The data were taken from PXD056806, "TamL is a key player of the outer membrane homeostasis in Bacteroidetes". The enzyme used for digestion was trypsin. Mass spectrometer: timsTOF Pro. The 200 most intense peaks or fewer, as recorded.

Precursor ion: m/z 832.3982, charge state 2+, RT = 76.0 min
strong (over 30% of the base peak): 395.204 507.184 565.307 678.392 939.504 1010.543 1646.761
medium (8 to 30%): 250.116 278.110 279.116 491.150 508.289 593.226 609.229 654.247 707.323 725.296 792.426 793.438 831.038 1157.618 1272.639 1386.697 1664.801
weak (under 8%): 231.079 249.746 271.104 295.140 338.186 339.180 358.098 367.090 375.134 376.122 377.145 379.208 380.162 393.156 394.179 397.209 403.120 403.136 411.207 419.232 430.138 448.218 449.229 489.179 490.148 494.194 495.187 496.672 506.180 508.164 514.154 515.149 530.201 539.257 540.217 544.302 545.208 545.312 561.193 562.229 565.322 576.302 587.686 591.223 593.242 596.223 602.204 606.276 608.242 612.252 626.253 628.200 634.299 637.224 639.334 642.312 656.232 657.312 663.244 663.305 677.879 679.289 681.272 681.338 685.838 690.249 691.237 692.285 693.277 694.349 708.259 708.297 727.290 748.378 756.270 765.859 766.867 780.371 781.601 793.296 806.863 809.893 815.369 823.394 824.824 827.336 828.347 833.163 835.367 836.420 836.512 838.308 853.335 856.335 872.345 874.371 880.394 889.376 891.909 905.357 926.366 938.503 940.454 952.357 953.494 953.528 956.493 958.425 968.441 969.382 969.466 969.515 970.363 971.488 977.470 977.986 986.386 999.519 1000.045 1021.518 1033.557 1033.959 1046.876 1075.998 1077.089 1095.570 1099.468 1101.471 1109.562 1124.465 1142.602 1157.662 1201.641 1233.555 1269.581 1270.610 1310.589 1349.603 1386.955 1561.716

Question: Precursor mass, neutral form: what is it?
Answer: 1662.782 Da, calculated as (m/z − 1.00728) × 2.

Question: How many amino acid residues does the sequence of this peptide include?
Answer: It has 14 residues.

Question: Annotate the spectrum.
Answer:
1010.543 → y9+
939.504 → y8+
565.307 → y5+
678.392 → y6+
395.204 → y3+
507.184 → b4+
1157.618 → y10+
792.426 → y7+
1386.697 → y12+
278.110 → b2+
654.247 → b5+
508.289 → y4+
250.116 → a2+
1272.639 → y11+
725.296 → b6+
637.224 → b5-NH3+
377.145 → internal NDF
490.148 → b4-NH3+
823.394 → precursor-H2O++
872.345 → b7+
489.179 → b4-H2O+
626.253 → a5+
338.186 → y2+
969.382 → b8-NH3+
766.867 → y13-NH3++
986.386 → b8+
375.134 → b3-NH3+
1099.468 → b9+
708.259 → b6-NH3+
1269.581 → b11+

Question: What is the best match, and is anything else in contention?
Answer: NYNDFAFNLGLGYR (confidence 99%)

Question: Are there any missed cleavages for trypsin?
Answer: Missed sites: 0.

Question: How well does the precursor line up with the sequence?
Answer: Error in ppm: +1.7 (calculated m/z 832.3968).